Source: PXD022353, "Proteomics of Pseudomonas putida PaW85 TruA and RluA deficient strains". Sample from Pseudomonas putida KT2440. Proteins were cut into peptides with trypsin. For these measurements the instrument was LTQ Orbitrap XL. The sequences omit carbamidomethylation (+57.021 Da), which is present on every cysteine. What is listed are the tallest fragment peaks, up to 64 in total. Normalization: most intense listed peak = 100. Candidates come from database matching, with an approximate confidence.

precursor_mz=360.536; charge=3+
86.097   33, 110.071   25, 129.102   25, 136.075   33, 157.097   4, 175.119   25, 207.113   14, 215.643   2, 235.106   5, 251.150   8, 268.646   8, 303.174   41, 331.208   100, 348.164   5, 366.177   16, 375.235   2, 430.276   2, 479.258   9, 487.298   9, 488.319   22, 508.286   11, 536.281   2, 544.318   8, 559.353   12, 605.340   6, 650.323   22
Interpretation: HLDLGGGVGVR [99%]
Modified residues: none; Chemical formula: C46H78N16O14; Backbone bonds with an ion: 8 of 10; Taxon: Pseudomonas putida; Order taken from the database: H1-L2, G9-V10
Fragment annotation: y1 = 175.12; y3 = 331.21; y4 = 430.28; y4^2 = 215.64; y5 = 487.30; y6 = 544.32; b2 = 251.15; b3 = 366.18; b4 = 479.26; b5 = 536.28; b5^2 = 268.65; b7 = 650.32; b3-H2O = 348.16; a5 = 508.29; internal-GV-CO = 129.10; internal-GV = 157.10; Imm-L/I = 86.10; Imm-H = 110.07